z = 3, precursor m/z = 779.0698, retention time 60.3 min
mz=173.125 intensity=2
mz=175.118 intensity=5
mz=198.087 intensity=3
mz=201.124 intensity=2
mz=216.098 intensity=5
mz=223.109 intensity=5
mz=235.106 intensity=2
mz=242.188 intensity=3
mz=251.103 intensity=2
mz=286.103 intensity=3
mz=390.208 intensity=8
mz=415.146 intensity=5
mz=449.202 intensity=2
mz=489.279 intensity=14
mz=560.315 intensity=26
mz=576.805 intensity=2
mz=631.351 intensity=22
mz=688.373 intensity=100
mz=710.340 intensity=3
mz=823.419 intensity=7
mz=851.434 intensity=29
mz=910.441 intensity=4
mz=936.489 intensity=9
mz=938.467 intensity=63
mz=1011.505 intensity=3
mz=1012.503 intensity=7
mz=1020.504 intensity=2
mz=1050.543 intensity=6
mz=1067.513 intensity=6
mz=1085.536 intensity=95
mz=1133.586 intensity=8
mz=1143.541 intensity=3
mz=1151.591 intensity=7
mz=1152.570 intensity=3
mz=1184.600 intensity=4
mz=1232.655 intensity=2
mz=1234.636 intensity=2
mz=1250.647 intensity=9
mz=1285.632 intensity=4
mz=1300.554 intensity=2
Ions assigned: 175.12 y1, 390.21 y3, 489.28 y4, 560.32 y5, 631.35 y6, 688.37 y7, 851.43 y8, 938.47 y9, 1085.54 y10, 1184.60 y11, 242.19 b2, 823.42 b7, 1050.54 b9, 1151.59 b10, 1250.65 b11, 1133.59 b10-H2O, 1232.66 b11-H2O, 198.09 NT-H2O internal, 201.12 TV internal, 216.10 NT internal, 223.11 YS-CO internal, 235.11 FS internal, 251.10 YS internal
Proposed peptides:
1. IKEYSTTLNTVFSYGAAVNTR | 0.99
Mods: none; Elemental formula: C104H163N27O34; Backbone bonds with an ion: 13 of 20; Residues the ladder does not order: I1-K2, E3-T7, L8-N9, N19-T20

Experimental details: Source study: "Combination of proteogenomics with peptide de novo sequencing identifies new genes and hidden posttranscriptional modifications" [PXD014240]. Sample source (organism): Sordaria macrospora. Digestion was done with trypsin.